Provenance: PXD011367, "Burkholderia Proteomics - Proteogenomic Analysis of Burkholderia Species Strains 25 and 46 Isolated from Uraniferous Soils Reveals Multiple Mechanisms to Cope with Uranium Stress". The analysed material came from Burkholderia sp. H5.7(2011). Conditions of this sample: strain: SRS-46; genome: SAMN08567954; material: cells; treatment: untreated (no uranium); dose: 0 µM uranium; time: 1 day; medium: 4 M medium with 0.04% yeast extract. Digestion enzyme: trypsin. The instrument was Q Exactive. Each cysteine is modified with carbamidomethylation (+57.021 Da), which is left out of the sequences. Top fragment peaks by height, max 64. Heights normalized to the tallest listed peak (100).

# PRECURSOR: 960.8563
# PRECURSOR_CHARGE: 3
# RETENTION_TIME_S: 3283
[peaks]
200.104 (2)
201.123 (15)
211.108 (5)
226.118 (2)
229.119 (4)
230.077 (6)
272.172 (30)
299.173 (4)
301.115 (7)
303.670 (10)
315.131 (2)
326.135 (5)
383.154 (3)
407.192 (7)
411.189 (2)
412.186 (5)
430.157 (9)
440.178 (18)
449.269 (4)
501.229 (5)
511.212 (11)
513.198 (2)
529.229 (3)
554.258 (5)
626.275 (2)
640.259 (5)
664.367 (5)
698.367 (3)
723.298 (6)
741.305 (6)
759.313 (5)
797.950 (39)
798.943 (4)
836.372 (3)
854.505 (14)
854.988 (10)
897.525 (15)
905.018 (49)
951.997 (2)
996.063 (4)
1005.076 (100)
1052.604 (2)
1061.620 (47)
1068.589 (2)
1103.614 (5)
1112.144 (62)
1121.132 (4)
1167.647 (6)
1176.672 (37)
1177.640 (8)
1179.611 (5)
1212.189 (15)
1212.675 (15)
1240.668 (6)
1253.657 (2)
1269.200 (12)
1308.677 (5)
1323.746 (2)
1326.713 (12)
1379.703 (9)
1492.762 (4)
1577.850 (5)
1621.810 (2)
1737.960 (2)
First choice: EVDGGAETLSLTLPAVITTDLRLNEPR [near certain, 99%]
Molecular formula: C124H210N34O44; Calculated monoisotopic mass: 2879.5240 Da; Precursor mass error: +8.0 ppm; Cleavages seen: 14 of 26; Protein match: Electron transfer flavoprotein subunit beta (VL15_26675, A0A0J5ZHX1); Protein positions: 158-184; Measured neutral mass: 2879.547 Da; Order not fixed by the main ion series: E1-V2, S10-L11, P14-V16, I17-D20, L21-N24, P26-R27
Labelled peaks: 201.12 [a2]; 211.11 [b2-H2O]; 229.12 [b2]; 230.08 [DGG internal]; 272.17 [y2]; 301.12 [DGGA internal]; 315.13 [GGAE internal]; 326.14 [b3-H2O]; 383.15 [b4-H2O]; 440.18 [b5-H2O]; 449.27 [y7^2]; 501.23 [a6]; 511.21 [b6-H2O]; 529.23 [b6]; 640.26 [b7-H2O]; 664.37 [y11^2]; 741.31 [b8-H2O]; 759.31 [b8]; 797.95 [y14^2]; 854.51 [y15^2]; 897.53 [y7]; 905.02 [y16^2]; 996.06 [y18-H2O^2]; 1005.08 [y18^2]; 1052.60 [y19-H2O^2]; 1061.62 [y19^2]; 1103.61 [y20-NH3^2]; 1112.14 [y20^2]; 1167.65 [y21-H2O^2]; 1176.67 [y21^2]; 1212.19 [y22^2]; 1240.67 [b24^2]; 1269.20 [y24^2]; 1326.71 [y25^2]; 1577.85 [y14-NH3]